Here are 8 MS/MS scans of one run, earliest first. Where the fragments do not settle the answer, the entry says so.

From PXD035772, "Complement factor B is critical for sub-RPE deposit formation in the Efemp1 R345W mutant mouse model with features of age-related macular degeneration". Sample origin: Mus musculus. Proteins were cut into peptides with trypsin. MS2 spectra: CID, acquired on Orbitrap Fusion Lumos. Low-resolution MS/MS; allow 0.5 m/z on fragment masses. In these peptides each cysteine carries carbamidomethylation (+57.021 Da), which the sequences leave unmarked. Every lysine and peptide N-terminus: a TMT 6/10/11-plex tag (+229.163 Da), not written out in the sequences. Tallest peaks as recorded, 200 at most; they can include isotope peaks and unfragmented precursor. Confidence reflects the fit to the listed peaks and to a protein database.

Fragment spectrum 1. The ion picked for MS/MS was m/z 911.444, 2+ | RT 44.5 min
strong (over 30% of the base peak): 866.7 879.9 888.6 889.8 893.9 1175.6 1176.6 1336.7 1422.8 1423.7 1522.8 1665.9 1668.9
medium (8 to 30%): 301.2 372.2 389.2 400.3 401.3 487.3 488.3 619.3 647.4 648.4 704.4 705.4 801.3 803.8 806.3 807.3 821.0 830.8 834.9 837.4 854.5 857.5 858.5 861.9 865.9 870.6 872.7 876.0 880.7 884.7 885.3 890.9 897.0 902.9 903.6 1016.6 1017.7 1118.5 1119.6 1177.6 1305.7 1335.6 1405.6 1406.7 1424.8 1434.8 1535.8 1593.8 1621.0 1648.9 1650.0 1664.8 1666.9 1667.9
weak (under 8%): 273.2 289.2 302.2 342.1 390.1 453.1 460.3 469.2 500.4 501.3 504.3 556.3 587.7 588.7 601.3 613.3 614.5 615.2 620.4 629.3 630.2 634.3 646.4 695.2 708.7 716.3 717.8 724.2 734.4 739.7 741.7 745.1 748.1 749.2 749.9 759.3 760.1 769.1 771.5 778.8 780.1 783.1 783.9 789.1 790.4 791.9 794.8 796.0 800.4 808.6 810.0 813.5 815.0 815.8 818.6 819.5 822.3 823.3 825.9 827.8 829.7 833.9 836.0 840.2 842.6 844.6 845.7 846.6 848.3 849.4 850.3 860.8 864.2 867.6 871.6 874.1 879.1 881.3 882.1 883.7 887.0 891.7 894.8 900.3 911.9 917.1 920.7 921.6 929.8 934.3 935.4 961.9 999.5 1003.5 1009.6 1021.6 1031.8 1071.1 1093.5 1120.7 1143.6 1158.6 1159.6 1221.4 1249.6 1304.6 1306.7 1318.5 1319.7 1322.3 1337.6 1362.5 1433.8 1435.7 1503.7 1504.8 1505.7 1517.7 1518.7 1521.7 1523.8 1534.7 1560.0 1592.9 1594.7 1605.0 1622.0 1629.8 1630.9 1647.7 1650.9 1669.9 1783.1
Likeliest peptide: AVSCGPSQCQETIR
Match probability: 99%
What each peak is: a_1 (273.2); b_1 (301.2); a_2 or y_3-NH3 (372.2); y_3 (389.2); y_3 13C (390.1); b_2 (400.3); b_3 (487.3); a_4 (619.3); y_5 (646.4); b_4 (647.4); b_5 (704.4); b_5 13C (705.4); y_6 (806.3); b_7 (888.6); b_8-NH3 (999.5); y_8-H2O (1003.5); b_8 (1016.6); y_8 (1021.6); y_9 (1118.5); y_10 (1175.6); b_9 (1176.6); b_9 13C (1177.6); b_10 (1304.6); y_11 (1335.6); y_12-NH3 or a_11 (1405.6); y_12 (1422.8); y_13-H2O (1503.7); b_12-NH3 (1517.7); b_12-NH3 13C (1518.7); y_13 (1521.7); b_12 (1534.7); b_13-H2O (1629.8); b_13 (1647.7)

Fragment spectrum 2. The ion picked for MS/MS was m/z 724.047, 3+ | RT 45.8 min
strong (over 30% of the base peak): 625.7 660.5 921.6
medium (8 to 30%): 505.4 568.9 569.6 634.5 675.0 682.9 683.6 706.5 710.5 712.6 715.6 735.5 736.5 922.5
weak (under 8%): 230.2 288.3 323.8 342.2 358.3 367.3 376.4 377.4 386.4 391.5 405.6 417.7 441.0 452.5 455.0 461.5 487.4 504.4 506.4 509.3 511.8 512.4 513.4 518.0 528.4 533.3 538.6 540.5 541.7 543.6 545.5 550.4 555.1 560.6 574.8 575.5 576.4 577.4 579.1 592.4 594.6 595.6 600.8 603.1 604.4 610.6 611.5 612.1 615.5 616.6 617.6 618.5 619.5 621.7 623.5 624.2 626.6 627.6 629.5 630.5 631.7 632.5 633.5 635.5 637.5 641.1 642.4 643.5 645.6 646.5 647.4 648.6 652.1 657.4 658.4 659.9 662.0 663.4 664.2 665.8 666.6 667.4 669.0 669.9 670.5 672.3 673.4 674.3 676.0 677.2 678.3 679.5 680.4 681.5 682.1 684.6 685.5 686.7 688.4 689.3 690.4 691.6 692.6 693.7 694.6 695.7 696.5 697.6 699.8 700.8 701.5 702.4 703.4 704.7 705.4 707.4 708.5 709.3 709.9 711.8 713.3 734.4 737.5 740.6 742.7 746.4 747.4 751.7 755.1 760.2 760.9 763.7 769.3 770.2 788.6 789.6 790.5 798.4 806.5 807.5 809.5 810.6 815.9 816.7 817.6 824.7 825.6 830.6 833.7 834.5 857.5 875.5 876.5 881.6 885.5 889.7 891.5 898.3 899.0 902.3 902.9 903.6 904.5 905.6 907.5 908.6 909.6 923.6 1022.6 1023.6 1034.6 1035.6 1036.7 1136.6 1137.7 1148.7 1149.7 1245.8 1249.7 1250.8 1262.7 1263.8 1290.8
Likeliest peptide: HHAAYVNNLN(deam)ATEEK
Match probability: 95%
What each peak is: y_1 (376.4); y_1 13C (377.4); b_2 (504.4); y_2 (505.4); y_2 13C (506.4); y_7²⁺ (518.0); b_8²⁺ (568.9); b_3 (575.5); b_3 13C (576.4); b_9²⁺ (625.7); y_3 (634.5); y_3 13C (635.5); b_4 (646.5); b_4 13C (647.4); b_10²⁺ (682.9); y_4 (735.5); y_4 13C (736.5); y_5 (806.5); y_5 13C (807.5); b_5 (809.5); b_5 13C (810.6); y_6-H2O (903.6); b_6 (908.6); b_6 13C (909.6); y_6 (921.6); y_6 13C (922.5); b_7 (1022.6); b_7 13C (1023.6); y_7 (1034.6); y_7 13C (1035.6)

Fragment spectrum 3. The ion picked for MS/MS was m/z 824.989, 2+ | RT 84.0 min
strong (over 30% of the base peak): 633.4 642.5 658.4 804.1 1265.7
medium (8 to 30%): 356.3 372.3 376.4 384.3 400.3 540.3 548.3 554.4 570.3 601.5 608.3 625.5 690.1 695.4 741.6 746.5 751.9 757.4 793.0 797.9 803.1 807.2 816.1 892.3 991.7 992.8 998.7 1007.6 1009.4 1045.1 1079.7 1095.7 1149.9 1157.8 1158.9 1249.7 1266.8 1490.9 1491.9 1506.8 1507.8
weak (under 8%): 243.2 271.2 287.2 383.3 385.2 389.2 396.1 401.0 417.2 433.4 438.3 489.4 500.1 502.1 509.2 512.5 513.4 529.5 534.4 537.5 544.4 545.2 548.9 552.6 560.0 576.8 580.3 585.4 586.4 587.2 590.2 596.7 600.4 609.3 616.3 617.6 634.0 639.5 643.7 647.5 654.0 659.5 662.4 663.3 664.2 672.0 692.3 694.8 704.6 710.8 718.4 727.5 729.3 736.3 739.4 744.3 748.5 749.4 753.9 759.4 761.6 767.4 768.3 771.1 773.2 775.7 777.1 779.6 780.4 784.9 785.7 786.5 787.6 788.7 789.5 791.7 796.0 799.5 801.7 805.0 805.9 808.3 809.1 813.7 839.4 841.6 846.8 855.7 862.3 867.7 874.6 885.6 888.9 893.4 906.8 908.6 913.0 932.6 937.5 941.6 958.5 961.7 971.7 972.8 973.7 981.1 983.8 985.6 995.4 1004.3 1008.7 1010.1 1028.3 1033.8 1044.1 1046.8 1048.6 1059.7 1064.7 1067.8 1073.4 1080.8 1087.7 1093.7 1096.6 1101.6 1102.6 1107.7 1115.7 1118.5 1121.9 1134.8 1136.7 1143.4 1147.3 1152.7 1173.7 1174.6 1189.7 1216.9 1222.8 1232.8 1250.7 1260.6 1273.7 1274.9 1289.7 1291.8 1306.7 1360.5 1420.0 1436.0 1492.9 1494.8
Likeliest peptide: GLPGPP(ox)GAVGPAGK
Match probability: 70%
What each peak is: b_1 (287.2); a_2 (372.3); y_1 (376.4); b_2 (400.3); y_2 (433.4); y_10²⁺ (548.3); b_4 (554.4); y_4 (601.5); y_12²⁺ (625.5); b_5-H2O (633.4); y_5 (658.4); y_5 13C (659.5); b_6-H2O (746.5); y_6 (757.4); parent-H2O²⁺ (816.1); b_8-H2O (874.6); y_8 (885.6); b_9 (991.7); b_9 13C (992.8); y_9 (998.7); b_10 (1048.6); y_10 (1095.7); y_10 13C (1096.6); y_11 (1152.7); y_12-NH3 (1232.8); y_12 (1249.7); y_12 13C (1250.7); b_13 (1273.7); b_13 13C (1274.9)

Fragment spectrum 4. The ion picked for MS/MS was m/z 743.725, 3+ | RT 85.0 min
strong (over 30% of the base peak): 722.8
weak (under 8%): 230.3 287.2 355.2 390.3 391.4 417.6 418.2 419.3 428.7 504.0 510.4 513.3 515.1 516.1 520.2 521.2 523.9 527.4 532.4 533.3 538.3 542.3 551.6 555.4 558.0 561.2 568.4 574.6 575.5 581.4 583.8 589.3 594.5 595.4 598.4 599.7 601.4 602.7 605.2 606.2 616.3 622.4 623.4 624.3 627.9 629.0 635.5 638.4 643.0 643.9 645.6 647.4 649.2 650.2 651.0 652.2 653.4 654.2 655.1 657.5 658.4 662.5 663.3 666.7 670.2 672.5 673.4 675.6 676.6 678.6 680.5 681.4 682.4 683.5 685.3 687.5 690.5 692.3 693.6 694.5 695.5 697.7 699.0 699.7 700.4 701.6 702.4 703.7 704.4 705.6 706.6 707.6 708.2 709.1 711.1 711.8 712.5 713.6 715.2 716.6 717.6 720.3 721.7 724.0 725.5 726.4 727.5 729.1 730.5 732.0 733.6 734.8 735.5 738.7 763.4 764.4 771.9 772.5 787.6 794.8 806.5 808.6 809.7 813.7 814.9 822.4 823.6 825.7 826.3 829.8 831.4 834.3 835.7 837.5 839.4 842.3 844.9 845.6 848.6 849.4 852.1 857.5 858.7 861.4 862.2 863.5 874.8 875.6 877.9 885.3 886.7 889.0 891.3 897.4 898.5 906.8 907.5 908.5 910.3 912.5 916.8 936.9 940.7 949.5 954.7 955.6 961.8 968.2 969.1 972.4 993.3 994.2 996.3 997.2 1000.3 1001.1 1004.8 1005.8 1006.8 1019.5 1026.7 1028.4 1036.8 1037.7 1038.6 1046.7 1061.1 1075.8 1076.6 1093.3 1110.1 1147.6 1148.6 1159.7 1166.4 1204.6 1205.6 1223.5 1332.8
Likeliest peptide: GMPPPLR(me2)GGPGGPGGP(ox)GGPMGR
Match probability: 15%
Runners-up: GMPPPLR(me2)GGPGGP(ox)GGPGGPMGR, 10%; GMPPPLR(me2)GGP(ox)GGPGGPGGPMGR, 5%
The fragments leave the site open.
What each peak is, assuming the first: y_8-H2O (726.4); y_8-H2O 13C (727.5); y_20²⁺ (906.8)

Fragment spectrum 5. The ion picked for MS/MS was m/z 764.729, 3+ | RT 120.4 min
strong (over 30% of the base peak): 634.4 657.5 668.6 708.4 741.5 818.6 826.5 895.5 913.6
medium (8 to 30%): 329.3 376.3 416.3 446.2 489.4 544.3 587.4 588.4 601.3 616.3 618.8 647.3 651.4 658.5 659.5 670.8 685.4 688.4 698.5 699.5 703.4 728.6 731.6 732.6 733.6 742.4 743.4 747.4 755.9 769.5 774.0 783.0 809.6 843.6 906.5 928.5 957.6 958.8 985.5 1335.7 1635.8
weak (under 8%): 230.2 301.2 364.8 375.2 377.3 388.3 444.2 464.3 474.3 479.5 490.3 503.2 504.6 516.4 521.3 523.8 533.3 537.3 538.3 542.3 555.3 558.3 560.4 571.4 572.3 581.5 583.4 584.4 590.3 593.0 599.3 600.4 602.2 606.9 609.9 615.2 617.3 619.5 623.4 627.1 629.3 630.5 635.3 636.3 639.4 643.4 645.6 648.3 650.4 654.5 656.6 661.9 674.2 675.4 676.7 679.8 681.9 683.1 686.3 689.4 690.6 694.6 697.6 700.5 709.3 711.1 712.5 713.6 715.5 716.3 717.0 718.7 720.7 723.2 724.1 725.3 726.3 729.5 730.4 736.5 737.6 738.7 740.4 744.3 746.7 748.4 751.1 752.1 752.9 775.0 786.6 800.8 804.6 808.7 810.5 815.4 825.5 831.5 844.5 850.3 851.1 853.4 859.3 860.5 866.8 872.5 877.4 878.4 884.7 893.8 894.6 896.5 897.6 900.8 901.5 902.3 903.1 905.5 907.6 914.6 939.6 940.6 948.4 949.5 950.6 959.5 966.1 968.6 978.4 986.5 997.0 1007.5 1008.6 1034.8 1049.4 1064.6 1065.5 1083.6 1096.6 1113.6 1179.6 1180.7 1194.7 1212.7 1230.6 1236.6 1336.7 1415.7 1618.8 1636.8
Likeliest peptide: DEITAM(ox)TGDGVNDAPALK
Match probability: 99%
What each peak is: y_4²⁺ (329.3); y_1 (376.3); y_1 13C (377.3); a_2 (446.2); b_2 (474.3); y_2 (489.4); y_2 13C (490.3); y_3 (560.4); b_3 (587.4); b_10²⁺ (618.8); y_11-H2O²⁺ (634.4); y_4 (657.5); y_4 13C (658.5); b_11²⁺ (668.6); b_4 (688.4); b_4 13C (689.4); y_5 (728.6); y_5 13C (729.5); b_5-H2O (741.5); b_5-H2O 13C (742.4); b_13-H2O²⁺ (774.0); b_13²⁺ (783.0); b_14-H2O²⁺ (809.6); b_14²⁺ (818.6); y_6-NH3 (826.5); y_6 (843.6); y_6 13C (844.5); b_6 (906.5); b_6 13C (907.6); y_7 (957.6); y_7 13C (958.8); b_7 (1007.5); b_7 13C (1008.6); b_8 (1064.6); b_8 13C (1065.5); b_9 (1179.6); b_9 13C (1180.7); b_10 (1236.6); b_11 (1335.7); b_11 13C (1336.7); b_14 (1635.8); b_14 13C (1636.8)

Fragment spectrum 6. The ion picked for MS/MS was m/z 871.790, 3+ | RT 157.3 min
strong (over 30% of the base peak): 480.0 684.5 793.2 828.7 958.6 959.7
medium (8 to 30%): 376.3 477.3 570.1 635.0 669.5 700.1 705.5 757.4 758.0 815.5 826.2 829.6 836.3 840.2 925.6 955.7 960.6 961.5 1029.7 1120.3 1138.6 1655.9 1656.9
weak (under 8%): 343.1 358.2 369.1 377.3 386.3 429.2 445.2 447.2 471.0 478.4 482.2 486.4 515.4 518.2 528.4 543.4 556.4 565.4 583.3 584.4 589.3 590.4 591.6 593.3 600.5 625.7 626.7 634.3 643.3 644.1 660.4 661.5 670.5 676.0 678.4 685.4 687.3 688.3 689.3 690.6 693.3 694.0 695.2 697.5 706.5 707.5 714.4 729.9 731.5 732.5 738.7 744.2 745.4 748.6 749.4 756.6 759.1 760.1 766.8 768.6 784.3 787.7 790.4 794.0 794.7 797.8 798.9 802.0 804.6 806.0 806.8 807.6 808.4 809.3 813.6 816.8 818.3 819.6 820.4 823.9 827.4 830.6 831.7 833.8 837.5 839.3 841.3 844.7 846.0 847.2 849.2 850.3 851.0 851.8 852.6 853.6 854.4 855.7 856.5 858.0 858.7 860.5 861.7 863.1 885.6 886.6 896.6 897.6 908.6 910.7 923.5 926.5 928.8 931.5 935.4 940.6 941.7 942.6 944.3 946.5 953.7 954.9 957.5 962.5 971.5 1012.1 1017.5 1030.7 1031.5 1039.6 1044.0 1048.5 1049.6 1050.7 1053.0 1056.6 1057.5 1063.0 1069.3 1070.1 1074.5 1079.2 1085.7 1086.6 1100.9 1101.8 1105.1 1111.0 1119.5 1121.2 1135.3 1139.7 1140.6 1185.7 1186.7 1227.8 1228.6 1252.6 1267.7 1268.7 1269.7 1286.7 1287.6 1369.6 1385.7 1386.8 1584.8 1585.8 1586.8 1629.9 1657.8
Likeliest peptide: QAGGPGEVNVEMDAAPGVDLTK
Match probability: 99%
What each peak is: b_1 (358.2); y_1 (376.3); y_1 13C (377.3); b_2 (429.2); y_2 (477.3); y_2 13C (478.4); y_7²⁺ (480.0); b_3 (486.4); b_4 (543.4); y_3 (590.4); y_3 13C (591.6); b_11²⁺ (634.3); b_12²⁺ (700.1); y_4 (705.5); y_4 13C (706.5); b_13²⁺ (757.4); b_14²⁺ (793.2); y_5 (804.6); b_7-H2O (808.4); b_7-H2O 13C (809.3); b_15²⁺ (828.7); y_6 (861.7); b_8 (925.6); b_8 13C (926.5); y_7-H2O (940.6); y_7-H2O 13C (941.7); y_7 (958.6); y_7 13C (959.7); y_8 (1029.7); y_8 13C (1030.7); b_9 (1039.6); b_10 (1138.6); b_10 13C (1139.7); b_11 (1267.7); b_15 (1655.9); b_15 13C (1656.9)

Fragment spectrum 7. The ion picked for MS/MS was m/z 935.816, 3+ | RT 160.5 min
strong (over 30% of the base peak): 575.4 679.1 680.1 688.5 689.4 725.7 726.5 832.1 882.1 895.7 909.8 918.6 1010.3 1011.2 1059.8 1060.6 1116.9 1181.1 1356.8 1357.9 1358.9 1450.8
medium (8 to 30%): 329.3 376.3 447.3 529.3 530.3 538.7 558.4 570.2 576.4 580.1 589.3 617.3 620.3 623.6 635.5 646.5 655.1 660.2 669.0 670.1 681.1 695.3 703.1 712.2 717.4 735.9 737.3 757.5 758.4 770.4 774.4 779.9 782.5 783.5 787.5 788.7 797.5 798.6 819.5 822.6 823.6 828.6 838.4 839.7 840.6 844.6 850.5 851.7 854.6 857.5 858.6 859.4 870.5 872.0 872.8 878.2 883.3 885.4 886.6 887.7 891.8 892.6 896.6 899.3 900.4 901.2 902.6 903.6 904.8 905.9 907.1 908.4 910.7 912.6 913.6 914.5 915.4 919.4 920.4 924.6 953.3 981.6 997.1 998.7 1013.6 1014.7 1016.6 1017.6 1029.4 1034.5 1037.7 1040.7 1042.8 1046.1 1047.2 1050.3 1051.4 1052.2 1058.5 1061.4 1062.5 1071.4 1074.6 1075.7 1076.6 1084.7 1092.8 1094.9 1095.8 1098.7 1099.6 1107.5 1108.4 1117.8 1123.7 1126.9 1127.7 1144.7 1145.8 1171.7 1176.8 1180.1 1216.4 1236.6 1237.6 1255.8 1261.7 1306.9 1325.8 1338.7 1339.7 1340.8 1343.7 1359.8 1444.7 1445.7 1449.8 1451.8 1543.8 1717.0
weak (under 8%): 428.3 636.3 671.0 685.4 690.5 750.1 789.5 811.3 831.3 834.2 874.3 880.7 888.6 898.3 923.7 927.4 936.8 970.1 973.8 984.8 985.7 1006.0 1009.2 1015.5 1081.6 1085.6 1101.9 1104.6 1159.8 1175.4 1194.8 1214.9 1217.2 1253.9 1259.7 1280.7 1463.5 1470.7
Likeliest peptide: NYLHQW(kyn)TCLPDQNDVIQAK
Match probability: 85%
What each peak is: y_1 (376.3); y_2 (447.3); y_3 (575.4); b_3 (620.3); b_8²⁺ (669.0); y_10²⁺ (679.1); y_4 (688.5); y_4 13C (689.4); b_9²⁺ (725.7); b_4 (757.5); b_4 13C (758.4); y_5 (787.5); b_11²⁺ (831.3); b_5 (885.4); b_12²⁺ (895.7); y_6 (902.6); y_6 13C (903.6); b_14²⁺ (1010.3); y_7 (1016.6); b_15²⁺ (1059.8); b_6 (1075.7); b_6 13C (1076.6); y_8 (1144.7); y_8 13C (1145.8); b_17²⁺ (1180.1); y_9 (1259.7); y_10 (1356.8); b_9 (1449.8)

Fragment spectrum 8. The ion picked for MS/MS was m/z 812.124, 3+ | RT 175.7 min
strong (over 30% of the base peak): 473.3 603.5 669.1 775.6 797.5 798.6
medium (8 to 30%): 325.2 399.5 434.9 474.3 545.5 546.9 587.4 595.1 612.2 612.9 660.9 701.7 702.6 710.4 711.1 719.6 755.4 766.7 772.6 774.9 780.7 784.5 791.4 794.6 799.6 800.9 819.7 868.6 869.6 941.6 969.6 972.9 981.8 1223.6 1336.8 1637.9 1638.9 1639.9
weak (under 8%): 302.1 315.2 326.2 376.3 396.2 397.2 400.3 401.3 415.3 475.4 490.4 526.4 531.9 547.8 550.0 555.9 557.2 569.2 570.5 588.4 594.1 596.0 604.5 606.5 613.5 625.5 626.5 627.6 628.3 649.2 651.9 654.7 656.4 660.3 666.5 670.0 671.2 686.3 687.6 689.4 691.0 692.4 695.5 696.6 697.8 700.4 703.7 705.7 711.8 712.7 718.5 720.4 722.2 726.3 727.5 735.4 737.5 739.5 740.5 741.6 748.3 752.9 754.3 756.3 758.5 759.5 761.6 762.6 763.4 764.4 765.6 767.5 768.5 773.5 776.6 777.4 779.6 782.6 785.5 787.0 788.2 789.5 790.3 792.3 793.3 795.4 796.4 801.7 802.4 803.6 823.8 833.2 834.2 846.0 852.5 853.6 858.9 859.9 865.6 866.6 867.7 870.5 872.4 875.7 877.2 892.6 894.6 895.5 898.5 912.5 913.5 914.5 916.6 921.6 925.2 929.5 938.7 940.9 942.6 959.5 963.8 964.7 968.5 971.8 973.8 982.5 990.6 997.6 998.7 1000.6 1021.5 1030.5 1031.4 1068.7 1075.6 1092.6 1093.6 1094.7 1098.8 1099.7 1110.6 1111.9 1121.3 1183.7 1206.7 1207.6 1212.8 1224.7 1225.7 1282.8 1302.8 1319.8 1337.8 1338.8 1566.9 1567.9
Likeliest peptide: not identified